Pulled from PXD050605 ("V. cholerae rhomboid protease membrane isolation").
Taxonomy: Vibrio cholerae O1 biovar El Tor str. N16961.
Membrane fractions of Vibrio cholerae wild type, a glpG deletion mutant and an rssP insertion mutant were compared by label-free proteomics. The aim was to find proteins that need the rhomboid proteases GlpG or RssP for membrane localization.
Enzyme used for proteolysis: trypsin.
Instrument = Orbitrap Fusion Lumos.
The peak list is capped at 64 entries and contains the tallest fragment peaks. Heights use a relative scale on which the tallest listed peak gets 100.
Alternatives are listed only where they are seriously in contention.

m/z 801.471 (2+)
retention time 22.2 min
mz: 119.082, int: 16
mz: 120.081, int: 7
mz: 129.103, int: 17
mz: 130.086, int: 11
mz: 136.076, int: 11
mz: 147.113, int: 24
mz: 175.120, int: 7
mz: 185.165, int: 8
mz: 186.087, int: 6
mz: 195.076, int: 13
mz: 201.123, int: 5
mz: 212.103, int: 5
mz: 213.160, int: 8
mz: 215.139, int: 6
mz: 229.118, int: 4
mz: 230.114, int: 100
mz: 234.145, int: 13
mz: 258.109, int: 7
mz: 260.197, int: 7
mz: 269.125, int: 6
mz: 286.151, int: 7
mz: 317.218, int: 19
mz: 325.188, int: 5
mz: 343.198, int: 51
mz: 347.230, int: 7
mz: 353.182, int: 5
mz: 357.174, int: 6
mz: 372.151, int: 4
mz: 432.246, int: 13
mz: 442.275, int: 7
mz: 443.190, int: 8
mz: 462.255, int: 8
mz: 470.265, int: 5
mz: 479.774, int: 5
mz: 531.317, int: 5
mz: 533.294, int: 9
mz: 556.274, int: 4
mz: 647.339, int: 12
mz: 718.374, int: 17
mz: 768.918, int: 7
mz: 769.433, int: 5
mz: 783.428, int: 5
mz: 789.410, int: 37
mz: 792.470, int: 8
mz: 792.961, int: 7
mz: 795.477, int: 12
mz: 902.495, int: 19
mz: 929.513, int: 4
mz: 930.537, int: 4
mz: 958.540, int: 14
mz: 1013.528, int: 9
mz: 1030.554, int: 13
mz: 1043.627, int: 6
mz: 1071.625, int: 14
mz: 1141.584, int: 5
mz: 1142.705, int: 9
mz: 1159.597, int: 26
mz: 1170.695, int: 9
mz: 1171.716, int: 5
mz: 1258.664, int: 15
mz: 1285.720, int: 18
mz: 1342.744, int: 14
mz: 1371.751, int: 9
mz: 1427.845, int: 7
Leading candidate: ERIPVSIYLVN(+0.98)GIK (confident)
Modified residues: deamidation on N11
Chemical formula: C74H124N18O21
Protein: RNA-binding protein Hfq (hfq, Q9KV11)
Species: Vibrio cholerae
Observed mass: 1600.927 Da
Order not shown by the fragments: E1-R2, I3-I7
Annotated peaks:
129.10 → y1-H2O
130.09 → y1-NH3
136.08 → imm(Y)
147.11 → y1
260.20 → y2
269.13 → b2-NH3
286.15 → b2
317.22 → y3
432.25 → y4
479.77 → b8 2+
531.32 → y5
792.47 → prec-H2O 2+
792.96 → prec-NH3 2+
795.48 → b7
958.54 → b8
1043.63 → a9
1071.63 → b9
1142.71 → a10
1170.70 → b10
1285.72 → b11
1342.74 → b12